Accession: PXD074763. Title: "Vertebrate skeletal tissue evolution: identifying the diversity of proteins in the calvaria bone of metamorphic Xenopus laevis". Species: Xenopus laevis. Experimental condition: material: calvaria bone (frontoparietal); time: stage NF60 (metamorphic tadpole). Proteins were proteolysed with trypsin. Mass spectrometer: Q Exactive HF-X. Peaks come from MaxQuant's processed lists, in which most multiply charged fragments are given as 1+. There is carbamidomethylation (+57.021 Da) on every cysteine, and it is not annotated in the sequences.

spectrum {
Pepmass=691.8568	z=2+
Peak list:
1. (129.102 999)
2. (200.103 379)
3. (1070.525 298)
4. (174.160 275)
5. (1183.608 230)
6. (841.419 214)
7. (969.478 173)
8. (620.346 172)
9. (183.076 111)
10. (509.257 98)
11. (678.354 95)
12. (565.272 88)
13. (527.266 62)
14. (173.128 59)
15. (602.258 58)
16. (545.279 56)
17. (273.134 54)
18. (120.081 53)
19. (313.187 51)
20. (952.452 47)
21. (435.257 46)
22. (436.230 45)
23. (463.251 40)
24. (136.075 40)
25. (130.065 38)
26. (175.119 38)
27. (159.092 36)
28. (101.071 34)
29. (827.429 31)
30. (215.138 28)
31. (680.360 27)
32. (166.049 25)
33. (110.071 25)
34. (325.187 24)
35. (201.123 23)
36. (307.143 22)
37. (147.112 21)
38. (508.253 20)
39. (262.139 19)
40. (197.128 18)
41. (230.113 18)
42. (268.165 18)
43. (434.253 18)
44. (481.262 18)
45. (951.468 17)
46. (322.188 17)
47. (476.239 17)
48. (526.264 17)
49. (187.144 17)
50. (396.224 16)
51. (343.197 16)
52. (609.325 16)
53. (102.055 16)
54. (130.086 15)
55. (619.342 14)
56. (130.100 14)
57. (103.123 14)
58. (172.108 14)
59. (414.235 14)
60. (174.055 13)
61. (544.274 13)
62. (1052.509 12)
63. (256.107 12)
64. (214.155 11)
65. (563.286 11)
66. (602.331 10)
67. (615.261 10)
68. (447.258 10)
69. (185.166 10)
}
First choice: AQLTQYIENFR, 0.99
Molecular formula: C62H95N17O19; Calculated mass: 1381.6990 Da; Precursor mass error: +0.0 ppm; Source protein: Apolipoprotein A-I L homeolog precursor (apoa1.L, Q7ZYS5); Position in protein: 210-220; Neutral mass: 1381.699 Da; Stretches of unproven order: A1-Q2
Assigned peaks:
200.103  b(2)
1070.525  y(8)
1183.608  y(9)
841.419  y(6)
969.478  y(7)
183.076  b(2)-NH3
678.354  y(5)
565.272  y(4)
120.081  F immonium
313.187  b(3)
952.452  y(7)-NH3
436.230  y(3)
136.075  Y immonium
175.119  y(1)
101.071  Q immonium
215.138  int LT
325.187  int QLT-H2O
197.128  int LT-H2O
230.113  int TQ
951.468  y(7)-H2O
322.188  y(2)
476.239  y(7)-H2O 2+
187.144  int LT-CO
396.224  b(4)-H2O
343.197  int QLT
102.055  E immonium
172.108  a(2)
414.235  b(4)
1052.509  y(8)-H2O